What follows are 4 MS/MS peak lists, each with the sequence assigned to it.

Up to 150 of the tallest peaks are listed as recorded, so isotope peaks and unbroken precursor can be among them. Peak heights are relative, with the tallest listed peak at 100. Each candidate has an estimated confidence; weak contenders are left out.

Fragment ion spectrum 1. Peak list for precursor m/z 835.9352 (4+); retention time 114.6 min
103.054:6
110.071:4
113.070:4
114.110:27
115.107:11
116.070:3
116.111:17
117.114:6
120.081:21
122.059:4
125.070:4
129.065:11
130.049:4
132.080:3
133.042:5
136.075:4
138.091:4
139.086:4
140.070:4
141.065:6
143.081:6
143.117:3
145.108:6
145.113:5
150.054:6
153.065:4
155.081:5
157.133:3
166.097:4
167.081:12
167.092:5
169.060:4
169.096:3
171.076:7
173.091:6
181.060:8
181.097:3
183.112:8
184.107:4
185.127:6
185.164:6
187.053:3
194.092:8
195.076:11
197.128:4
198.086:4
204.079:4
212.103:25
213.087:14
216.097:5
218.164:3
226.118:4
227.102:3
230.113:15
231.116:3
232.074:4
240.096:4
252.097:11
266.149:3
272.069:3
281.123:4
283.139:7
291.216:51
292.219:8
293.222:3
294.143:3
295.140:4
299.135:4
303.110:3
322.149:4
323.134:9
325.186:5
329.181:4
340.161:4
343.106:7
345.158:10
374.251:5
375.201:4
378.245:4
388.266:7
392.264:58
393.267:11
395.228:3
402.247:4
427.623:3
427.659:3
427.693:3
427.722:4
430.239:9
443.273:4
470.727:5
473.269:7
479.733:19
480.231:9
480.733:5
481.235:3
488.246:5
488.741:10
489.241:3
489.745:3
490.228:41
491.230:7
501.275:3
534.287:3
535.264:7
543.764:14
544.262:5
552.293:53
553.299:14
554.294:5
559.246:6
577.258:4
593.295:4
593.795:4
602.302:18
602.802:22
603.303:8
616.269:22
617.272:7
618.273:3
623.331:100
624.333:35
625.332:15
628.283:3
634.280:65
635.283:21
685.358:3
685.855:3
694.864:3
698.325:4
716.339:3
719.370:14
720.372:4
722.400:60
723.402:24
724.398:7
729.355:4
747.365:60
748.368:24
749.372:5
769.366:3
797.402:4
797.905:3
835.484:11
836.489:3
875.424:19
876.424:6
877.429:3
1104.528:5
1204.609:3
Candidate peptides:
1) [iTRAQ4plex]-TEDSGLQTQVIAAATQC[Carbamidomethyl]ALSTSQLVAC[Carbamidomethyl]TK[iTRAQ4plex] | probable, 90%
Elemental formula: C133[13C]6H238N38[15N]2O50S2
From protein: Talin-1 (TLN1, Q9Y490)
Position in protein: 693-721
Observed mass: 3339.712 Da
Peak annotations:
114.110	tag reporter
115.107	tag reporter
116.111	tag reporter
117.114	tag reporter
133.042	Imm-C(cam)
143.081	int(AA)
155.081	int(AT-18)
157.133	int(IA-28)
173.091	int(AT)
185.127	int(IA)
198.086	int(SQ-18)
204.079	int(C[Carbamidomethyl]A-28)
212.103	int(QT-18)
216.097	int(SQ)
218.164	a1
230.113	int(QT)
231.116	int(QT) iso1
232.074	int(C[Carbamidomethyl]A)
291.216	y1
292.219	y1 iso1
293.222	y1 iso2
329.181	int(TQV)
345.158	int(C[Carbamidomethyl]AL)
374.251	y2-18
375.201	b2
392.264	y2
393.267	y2 iso1
473.269	y7-18^2+
490.228	b3
491.230	b3 iso1
534.287	y3-18
535.264	y3-17
552.293	y3
553.299	y3 iso1
559.246	b4-18
577.258	b4
616.269	b5-18
617.272	b5-18 iso1
618.273	b5-18 iso2
623.331	y4
624.333	y4 iso1
625.332	y4 iso2
634.280	b5
635.283	b5 iso1
719.370	a6
720.372	a6 iso1
722.400	y5
723.402	y5 iso1
729.355	b6-18
747.365	b6
748.368	b6 iso1
749.372	b6 iso2
875.424	b7
876.424	b7 iso1
877.429	b7 iso2
1104.528	b9

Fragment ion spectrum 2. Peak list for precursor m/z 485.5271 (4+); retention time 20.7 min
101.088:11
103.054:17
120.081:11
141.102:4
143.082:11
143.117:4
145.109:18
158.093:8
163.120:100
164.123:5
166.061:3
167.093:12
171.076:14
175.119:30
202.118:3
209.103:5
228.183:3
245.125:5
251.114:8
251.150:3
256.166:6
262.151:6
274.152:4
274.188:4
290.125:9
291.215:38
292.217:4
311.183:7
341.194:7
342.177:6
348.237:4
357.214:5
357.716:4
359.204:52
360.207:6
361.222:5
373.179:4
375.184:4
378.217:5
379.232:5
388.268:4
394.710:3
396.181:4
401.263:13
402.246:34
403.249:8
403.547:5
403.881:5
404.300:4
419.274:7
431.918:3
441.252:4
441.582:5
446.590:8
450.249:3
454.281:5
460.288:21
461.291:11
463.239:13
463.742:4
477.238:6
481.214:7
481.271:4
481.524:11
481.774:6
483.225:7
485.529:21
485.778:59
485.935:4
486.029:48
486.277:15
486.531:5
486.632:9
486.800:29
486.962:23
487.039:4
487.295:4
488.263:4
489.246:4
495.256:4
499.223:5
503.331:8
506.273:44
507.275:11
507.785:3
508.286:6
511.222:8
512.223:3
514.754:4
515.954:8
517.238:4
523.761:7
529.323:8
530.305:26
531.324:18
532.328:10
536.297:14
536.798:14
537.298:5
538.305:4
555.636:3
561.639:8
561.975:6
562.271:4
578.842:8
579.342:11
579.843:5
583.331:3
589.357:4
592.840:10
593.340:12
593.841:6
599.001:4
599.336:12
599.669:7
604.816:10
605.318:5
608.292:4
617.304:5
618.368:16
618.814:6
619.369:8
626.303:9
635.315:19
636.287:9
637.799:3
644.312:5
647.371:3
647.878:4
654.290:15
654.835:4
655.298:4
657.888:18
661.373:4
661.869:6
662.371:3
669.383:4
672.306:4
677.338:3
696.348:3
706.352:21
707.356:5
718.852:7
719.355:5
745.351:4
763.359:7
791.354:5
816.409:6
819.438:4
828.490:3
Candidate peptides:
1) [iTRAQ4plex]-LHSMK[iTRAQ4plex]EGIHAQQK[iTRAQ4plex] | probable, 90%
Elemental formula: C76[13C]9H143N24[15N]3O22S
From protein: Alpha-S1-casein (CSN1S1, P02662)
Position in protein: 135-147
Observed mass: 1938.079 Da
Peak annotations:
145.109	tag ion
274.188	y1-17
291.215	y1
292.217	y1 iso1
378.217	y5^2+
401.263	y2-18
402.246	y2-17
403.249	y2-17 iso1
419.274	y2
441.252	b9^3+
441.582	b9^3+ iso1
481.271	p-17^4+
485.529	p^4+
507.785	b6^2+
529.323	y3-18
530.305	y3-17
536.297	b7^2+
536.798	b7^2+ iso1
537.298	b7^2+ iso2
592.840	b8^2+
593.340	b8^2+ iso1
593.841	b8^2+ iso2
618.368	y4
619.369	y4 iso1
661.373	b9^2+
661.869	b9^2+ iso1
662.371	b9^2+ iso2

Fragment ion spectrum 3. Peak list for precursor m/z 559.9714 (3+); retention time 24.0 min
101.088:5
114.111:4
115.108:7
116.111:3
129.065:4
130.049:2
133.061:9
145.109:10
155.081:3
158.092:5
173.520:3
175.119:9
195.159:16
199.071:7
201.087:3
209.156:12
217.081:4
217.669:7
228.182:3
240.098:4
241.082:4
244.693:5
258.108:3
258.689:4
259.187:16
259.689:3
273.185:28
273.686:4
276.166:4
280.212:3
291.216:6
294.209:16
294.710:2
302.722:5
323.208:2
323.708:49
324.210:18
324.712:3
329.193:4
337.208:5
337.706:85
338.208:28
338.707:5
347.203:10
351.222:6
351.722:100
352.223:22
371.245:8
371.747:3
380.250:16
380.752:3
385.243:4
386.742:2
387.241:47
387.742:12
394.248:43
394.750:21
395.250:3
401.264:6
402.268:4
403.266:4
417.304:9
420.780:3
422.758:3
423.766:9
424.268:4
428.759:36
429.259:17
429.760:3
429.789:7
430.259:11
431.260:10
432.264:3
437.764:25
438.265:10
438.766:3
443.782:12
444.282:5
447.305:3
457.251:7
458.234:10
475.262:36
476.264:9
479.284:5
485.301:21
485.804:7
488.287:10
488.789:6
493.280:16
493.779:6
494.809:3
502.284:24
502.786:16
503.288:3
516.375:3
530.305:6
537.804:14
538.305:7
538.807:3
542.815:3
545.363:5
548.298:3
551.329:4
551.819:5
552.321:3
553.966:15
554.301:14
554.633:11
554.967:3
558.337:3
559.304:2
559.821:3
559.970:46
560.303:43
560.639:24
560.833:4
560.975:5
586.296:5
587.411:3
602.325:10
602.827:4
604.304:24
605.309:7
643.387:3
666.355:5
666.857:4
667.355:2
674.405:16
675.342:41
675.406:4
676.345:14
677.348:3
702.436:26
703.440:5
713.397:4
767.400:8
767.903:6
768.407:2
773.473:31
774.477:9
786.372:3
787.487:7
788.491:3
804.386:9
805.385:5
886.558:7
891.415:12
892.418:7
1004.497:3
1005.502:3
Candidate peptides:
1) [iTRAQ4plex]-K[iTRAQ4plex]QELSEAEQATR | confident, 99%
Elemental formula: C64[13C]6H120N20[15N]2O25
From protein: Complement C3 (C3, P01024)
Position in protein: 428-439
Observed mass: 1676.892 Da
Peak annotations:
114.111	tag reporter
115.108	tag reporter
116.111	tag reporter
145.109	tag ion
158.092	y1-17
175.119	y1
199.071	int(SE-18)
201.087	int(EA)
209.156	b1^2+
217.081	int(SE)
240.098	int(QE-18)
258.108	int(QE)
273.185	b2^2+
273.686	b2^2+ iso1
276.166	y2
329.193	y3-18
337.706	b3^2+
338.208	b3^2+ iso1
338.707	b3^2+ iso2
347.203	y3
385.243	b4-18^2+
394.248	b4^2+
394.750	b4^2+ iso1
395.250	b4^2+ iso2
417.304	b1
428.759	b5-18^2+
429.259	b5-18^2+ iso1
429.760	b5-18^2+ iso2
437.764	b5^2+
438.265	b5^2+ iso1
438.766	b5^2+ iso2
457.251	y4-18
458.234	y4-17
475.262	y4
476.264	y4 iso1
493.280	b6-18^2+
493.779	b6-18^2+ iso1
502.284	b6^2+
502.786	b6^2+ iso1
503.288	b6^2+ iso2
537.804	b7^2+
538.305	b7^2+ iso1
538.807	b7^2+ iso2
545.363	b2
553.966	p-18^3+
554.301	p-18^3+ iso1
554.633	p-18^3+ iso2
554.967	p-18^3+ iso3
559.970	p^3+
560.303	p^3+ iso1
560.639	p^3+ iso2
560.975	p^3+ iso3
586.296	y5-18
602.325	b8^2+
602.827	b8^2+ iso1
604.304	y5
605.309	y5 iso1
666.355	b9^2+
666.857	b9^2+ iso1
667.355	b9^2+ iso2
674.405	b3
675.342	y6
675.406	b3 iso1
676.345	y6 iso1
677.348	y6 iso2
786.372	y7-18
787.487	b4
788.491	b4 iso1
804.386	y7
805.385	y7 iso1
891.415	y8
892.418	y8 iso1
1004.497	y9
1005.502	y9 iso1

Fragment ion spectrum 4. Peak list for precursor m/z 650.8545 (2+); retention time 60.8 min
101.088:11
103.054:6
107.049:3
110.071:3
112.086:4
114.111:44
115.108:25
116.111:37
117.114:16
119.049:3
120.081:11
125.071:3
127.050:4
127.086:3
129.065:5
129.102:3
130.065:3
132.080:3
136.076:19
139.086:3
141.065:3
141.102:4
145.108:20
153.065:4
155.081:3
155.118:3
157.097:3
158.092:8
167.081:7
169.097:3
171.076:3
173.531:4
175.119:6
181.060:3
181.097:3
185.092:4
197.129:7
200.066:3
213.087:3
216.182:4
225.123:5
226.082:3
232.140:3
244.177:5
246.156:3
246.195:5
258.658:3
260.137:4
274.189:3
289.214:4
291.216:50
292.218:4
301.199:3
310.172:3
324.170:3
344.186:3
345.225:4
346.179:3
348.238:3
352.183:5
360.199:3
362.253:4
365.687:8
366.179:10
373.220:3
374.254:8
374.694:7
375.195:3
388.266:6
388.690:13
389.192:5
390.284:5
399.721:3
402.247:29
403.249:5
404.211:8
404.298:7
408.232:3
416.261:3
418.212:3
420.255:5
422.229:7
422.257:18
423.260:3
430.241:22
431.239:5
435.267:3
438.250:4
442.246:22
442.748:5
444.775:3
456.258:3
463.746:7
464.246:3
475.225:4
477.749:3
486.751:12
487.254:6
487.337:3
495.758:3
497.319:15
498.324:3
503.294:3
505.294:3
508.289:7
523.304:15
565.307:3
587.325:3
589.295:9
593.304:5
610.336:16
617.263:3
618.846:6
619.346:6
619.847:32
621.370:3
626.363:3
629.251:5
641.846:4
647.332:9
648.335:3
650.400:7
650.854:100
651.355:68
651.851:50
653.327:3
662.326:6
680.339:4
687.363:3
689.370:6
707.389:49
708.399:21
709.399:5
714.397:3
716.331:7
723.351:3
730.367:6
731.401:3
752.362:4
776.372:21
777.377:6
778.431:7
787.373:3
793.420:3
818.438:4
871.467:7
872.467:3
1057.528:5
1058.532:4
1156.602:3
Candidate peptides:
1) [iTRAQ4plex]-VGEYSLYIGR | confident, 99%
Elemental formula: C57[13C]3H93N14[15N]O17
From protein: Serum amyloid P-component (APCS, P02743)
Position in protein: 87-96
Observed mass: 1299.694 Da
Peak annotations:
112.086	Imm-R-17
114.111	tag reporter
115.108	tag reporter
116.111	tag reporter
117.114	tag reporter
136.076	Imm-Y
145.108	tag ion
158.092	y1-17
175.119	y1
216.182	a1
232.140	y2
244.177	b1
301.199	b2
345.225	y3
402.247	a3
403.249	a3 iso1
430.241	b3
508.289	y4
565.307	a4
593.304	b4
621.370	y5
641.846	p-18^2+
650.854	p^2+
651.355	p^2+ iso1
651.851	p^2+ iso2
662.326	b5-18
680.339	b5
793.420	b6
871.467	y7
872.467	y7 iso1
1057.528	y9
1058.532	y9 iso1

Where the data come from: The analysed material came from Homo sapiens. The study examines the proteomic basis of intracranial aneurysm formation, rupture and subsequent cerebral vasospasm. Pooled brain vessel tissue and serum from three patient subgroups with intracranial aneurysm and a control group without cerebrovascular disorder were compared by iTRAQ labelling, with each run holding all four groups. Pooled tissue disrupted in liquid nitrogen, lysed in 0.5% SDS/100 mM TEAB, BCA assay; serum pooled and depleted with MARS-14 column; iTRAQ labelling; LC-MS/MS on LTQ Orbitrap. Protein cleavage by trypsin. For these measurements the instrument was LTQ Orbitrap and fragmentation was done by HCD.